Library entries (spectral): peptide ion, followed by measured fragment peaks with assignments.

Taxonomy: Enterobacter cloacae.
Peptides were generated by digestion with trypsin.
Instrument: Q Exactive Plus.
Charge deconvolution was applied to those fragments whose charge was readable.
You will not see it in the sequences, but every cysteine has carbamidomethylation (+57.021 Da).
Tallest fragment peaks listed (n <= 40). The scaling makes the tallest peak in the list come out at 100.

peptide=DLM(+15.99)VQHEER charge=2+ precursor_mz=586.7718
84.082 19
86.097 27 (Imm-L/I)
110.072 15 (Imm-H)
120.049 10
127.087 9
129.103 22
147.113 10
157.134 50
175.119 37 (y1+)
185.129 18
201.124 66 (a2+)
219.117 9
229.118 35 (b2+)
244.166 35
253.093 12
304.163 30 (y2+)
312.155 15 (b3-CH4SO+)
369.179 11
374.241 10
376.154 48 (b3+)
433.204 22 (y3+)
495.249 10
497.261 13
546.262 13
570.263 70 (y4+)
578.806 18
681.300 16 (y5-NH3+)
698.324 85 (y5+)
761.380 29
797.391 100 (y6+)
863.403 9
880.428 85 (y7-CH4SO+)
944.430 69 (y7+)
946.502 45
972.476 50
989.508 10
1057.512 21 (y8+)
1108.541 98
1130.619 59
1172.539 81 (parent+)
Match probability: 0.99

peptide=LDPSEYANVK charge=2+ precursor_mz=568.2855
84.082 5 (Imm-K-NH3)
86.097 26 (Imm-L/I)
106.051 5
110.072 4
120.081 3
127.087 2
129.103 7 (y1-H2O+)
130.087 2 (y1-NH3+)
136.076 3 (Imm-Y)
147.113 6 (y1+)
157.098 7 (internal-PS-CO)
157.134 2
167.081 2 (internal-PS-H2O)
175.120 3
183.113 8
185.093 10 (internal-PS)
185.165 3
187.145 12
201.124 13 (a2+)
215.140 6
229.119 10 (b2+)
296.125 3 (internal-PSE-H2O)
314.136 3 (internal-PSE)
360.226 4 (y3+)
431.264 6 (y4+)
477.198 2 (internal-PSEY)
594.327 12 (y5+)
662.277 4 (internal-PSEYAN)
705.344 2
723.369 17 (y6+)
761.350 5
792.387 4 (y7-H2O+)
810.402 40 (y7+)
820.386 4
823.407 4
879.470 3
889.443 5 (y8-H2O+)
905.450 2
907.455 100 (y8+)
922.475 4
Match probability: 0.99

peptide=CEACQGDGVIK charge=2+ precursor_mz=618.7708
86.097 14 (Imm-L/I)
102.056 5 (Imm-E)
120.081 14
129.103 25 (y1-H2O+)
130.087 9 (y1-NH3+)
133.044 18 (a1+)
147.113 24 (y1+)
159.077 7
171.078 5
175.119 7
187.073 4
199.054 6
199.072 9
260.198 21 (y2+)
262.087 32 (a2+)
272.072 4 (b2-H2O+)
290.081 31 (b2+)
303.179 12
359.267 4 (y3+)
361.118 20 (b3+)
416.288 11 (y4+)
520.252 4
576.277 5
577.278 8
588.337 19 (y6+)
600.340 6
689.360 4
690.360 6
699.371 10 (y7-NH3+)
716.396 9 (y7+)
760.399 4
761.401 9
810.386 4
828.390 4
876.426 17 (y8+)
880.455 6
947.464 57 (y9+)
976.464 4
1008.507 4
1235.660 100
Match probability: 0.99

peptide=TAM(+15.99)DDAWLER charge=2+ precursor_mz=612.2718
86.097 84 (Imm-L/I)
101.072 16
102.056 16 (Imm-E)
110.072 21
120.081 28
129.103 22
136.076 24
143.118 26
145.098 53 (a2+)
159.092 13 (Imm-W)
173.093 27 (b2+)
175.119 73 (y1+)
181.097 13
209.092 24
219.114 17
240.097 21
299.062 13
304.162 16 (y2+)
355.070 41
357.068 45
409.219 12
417.246 26 (y3+)
498.261 22
534.265 17
569.251 36
603.330 35 (y4+)
674.364 45 (y5+)
726.361 17
755.330 18
762.393 26
789.392 33 (y6+)
812.352 51
891.431 21
899.386 100
904.418 77 (y7+)
987.455 70 (y8-CH4SO+)
998.453 28
1004.508 13
1051.451 31 (y8+)
1058.495 13 (y9-CH4SO+)
Match probability: 0.99

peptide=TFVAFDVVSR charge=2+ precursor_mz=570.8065
84.045 7
84.082 10
86.097 78
101.072 11
102.056 5
110.072 17
120.082 28 (Imm-F)
127.087 6
129.103 11
136.076 14
143.118 8 (internal-VA-CO)
147.113 5
159.092 6
169.134 8
170.061 4
171.113 8 (internal-VA)
175.120 17 (y1+)
185.165 4
187.145 4
197.129 5
199.181 6
215.140 4
221.129 100 (a2+)
227.177 4
249.124 61 (b2+)
348.194 12 (b3+)
433.209 4 (internal-VAFD)
460.290 19 (y4+)
575.318 14 (y5+)
634.324 4
636.277 4
722.386 38 (y6+)
731.373 4
793.423 81 (y7+)
864.390 5
892.492 74 (y8+)
909.498 7
1001.449 4
1140.570 4
1181.628 4
Match probability: 0.99

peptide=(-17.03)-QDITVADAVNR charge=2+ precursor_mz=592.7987
84.082 4
86.097 66 (Imm-L/I)
91.058 5
110.072 6
120.081 5
129.103 4
136.076 5
173.129 12 (internal-TV-CO)
175.119 15 (y1+)
197.129 4 (internal-IT-H2O)
199.181 18
201.124 10 (internal-TV)
215.139 5 (internal-IT)
227.176 7
229.118 3 (internal-DI)
239.095 10
272.136 4 (y2-NH3+)
285.010 15
289.162 7 (y2+)
299.062 11
304.162 12
312.155 11 (a3+)
340.151 8 (b3+)
345.225 3
355.070 52
388.231 6 (y3+)
423.188 68 (b4-H2O+)
441.198 32 (b4+)
459.268 30 (y4+)
460.257 13
494.261 6
522.256 14 (b5-H2O+)
574.295 30 (y5+)
628.309 4 (y6-NH3+)
645.333 100 (y6+)
696.341 6
744.402 26 (y7+)
825.381 5
845.449 13 (y8+)
956.420 24
Match probability: 0.99